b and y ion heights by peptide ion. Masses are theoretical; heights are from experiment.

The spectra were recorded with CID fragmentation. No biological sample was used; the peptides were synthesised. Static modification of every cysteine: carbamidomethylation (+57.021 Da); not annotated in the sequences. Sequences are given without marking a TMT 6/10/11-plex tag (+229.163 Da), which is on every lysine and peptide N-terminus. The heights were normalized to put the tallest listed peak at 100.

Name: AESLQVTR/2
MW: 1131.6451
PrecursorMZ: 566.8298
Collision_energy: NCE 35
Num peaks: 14
175.12 18 y1
276.17 5 y2
301.21 21 b1
375.24 6 y3
430.25 46 b2
503.29 7 y4
517.28 29 b3
616.38 9 y5
630.37 38 b4
703.41 59 y6
758.42 100 b5
832.45 34 y7
857.49 61 b6
958.54 43 b7

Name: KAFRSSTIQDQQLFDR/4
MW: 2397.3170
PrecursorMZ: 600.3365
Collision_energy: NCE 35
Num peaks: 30
175.12 2 y1
290.15 2 y2
294.22 1 b1++
403.27 2 b3++
412.92 3 b7+++
437.21 11 y3
493.30 29 b9+++
531.64 100 b10+++
550.30 17 y4
568.35 5 b6++
574.33 32 b11+++
581.80 2 y9++
587.43 3 b1
604.64 1 y15+++
617.02 27 b12+++
618.88 8 b7++
654.71 7 b13+++
675.84 12 y11++
678.36 10 y5
703.73 2 b14+++
719.35 2 y12++
739.45 12 b9++
742.08 18 b15+++
797.40 19 y13++
806.42 11 y6
860.99 10 b11++
906.46 1 y15++
921.44 8 y7
925.02 7 b12++
1049.50 1 y8

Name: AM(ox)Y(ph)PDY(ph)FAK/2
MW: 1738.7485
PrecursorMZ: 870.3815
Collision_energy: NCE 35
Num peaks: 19
301.21 27 b1
376.28 53 y1
447.31 22 y2
448.24 20 b2
525.25 6 y6++
594.38 23 y3
646.76 2 y7++
691.27 47 b3
720.28 5 y8++
788.33 2 b4
837.41 100 y4
903.35 55 b5
952.44 8 y5
1049.49 78 y6
1146.38 12 b6
1292.52 15 y7
1293.45 19 b7
1364.49 26 b8
1439.56 12 y8

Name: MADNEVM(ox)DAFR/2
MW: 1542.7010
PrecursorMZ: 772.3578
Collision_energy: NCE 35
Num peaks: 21
322.19 3 y2
361.21 12 b1
393.22 71 y3
432.25 8 b2
508.25 7 y4
547.27 100 b3
556.74 1 y9++
592.26 1 y10++
655.29 2 y5
661.32 7 b4
754.36 15 y6
790.36 27 b5
883.40 2 y7
889.43 21 b6
997.44 54 y8
1036.46 4 b7
1112.47 6 y9
1151.49 41 b8
1183.50 11 y10
1222.53 6 b9
1369.60 6 b10

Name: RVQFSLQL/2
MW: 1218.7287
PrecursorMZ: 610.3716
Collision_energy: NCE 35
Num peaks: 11
260.16 3 y2
380.74 2 b4++
386.27 4 b1
424.25 10 b5++
480.80 18 b6++
485.34 2 b2
544.82 100 b7++
760.47 4 b4
847.50 6 b5
960.58 20 b6
1088.64 2 b7

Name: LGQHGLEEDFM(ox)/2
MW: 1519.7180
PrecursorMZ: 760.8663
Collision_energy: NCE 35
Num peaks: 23
313.12 7 y2
343.25 2 b1
361.71 3 b5++
400.28 1 b2
418.25 2 b6++
428.15 3 y3
482.77 10 b7++
528.33 7 b3
547.30 13 b8++
557.19 2 y4
604.81 100 b9++
665.39 20 b4
678.34 67 b10++
686.23 5 y5
722.41 6 b5
835.50 17 b6
856.34 4 y7
964.54 17 b7
993.40 5 y8
1093.58 9 b8
1178.48 1 y10
1208.61 17 b9
1355.68 3 b10

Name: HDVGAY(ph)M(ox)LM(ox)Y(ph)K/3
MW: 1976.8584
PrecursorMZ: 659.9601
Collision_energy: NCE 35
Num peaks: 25
367.23 2 b1
376.28 27 y1
383.67 11 y3++
440.22 21 y4++
476.71 16 b6++
482.26 8 b2
513.73 15 y5++
550.23 51 b7++
581.32 11 b3
606.77 32 b8++
619.31 59 y2
635.25 14 y6++
638.35 100 b4
670.77 2 y7++
680.29 22 b9++
699.28 11 y8++
709.38 11 b5
748.81 6 y9++
766.34 23 y3
801.80 24 b10++
879.42 12 y4
952.41 10 b6
1026.46 1 y5
1099.45 11 b7
1212.53 4 b8

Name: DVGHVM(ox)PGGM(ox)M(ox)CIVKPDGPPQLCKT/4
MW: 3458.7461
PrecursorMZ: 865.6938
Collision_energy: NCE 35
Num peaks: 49
319.68 3 b4++
345.20 2 b1
369.21 2 b5++
442.73 11 b6++
444.27 2 b2
477.32 1 y2
501.29 3 b3
519.77 2 b8++
536.80 4 y7++
548.28 2 b9++
565.32 1 y8++
621.79 2 b10++
622.83 1 y9++
637.35 4 y3
638.35 10 b4
671.36 3 y10++
695.31 1 b11++
707.02 6 b15+++
737.41 11 b5
750.44 4 y4
775.33 2 b12++
777.72 22 b17+++
796.72 2 b18+++
808.08 1 y17+++
827.09 2 y18+++
829.08 5 b19+++
831.87 4 b13++
849.98 100 y11++
878.50 1 y5
881.40 2 b14++
884.45 16 b6
899.52 10 y12++
904.11 2 b21+++
908.45 4 y20+++
941.48 2 y21+++
956.06 4 y13++
975.55 4 y6
995.15 1 b23+++
1036.08 5 y14++
1039.19 1 y24+++
1060.03 3 b15++
1072.60 2 y7
1109.59 3 y15++
1129.62 30 y8
1194.58 1 b18++
1211.62 1 y17++
1240.13 1 y18++
1288.66 9 y19++
1341.70 10 y10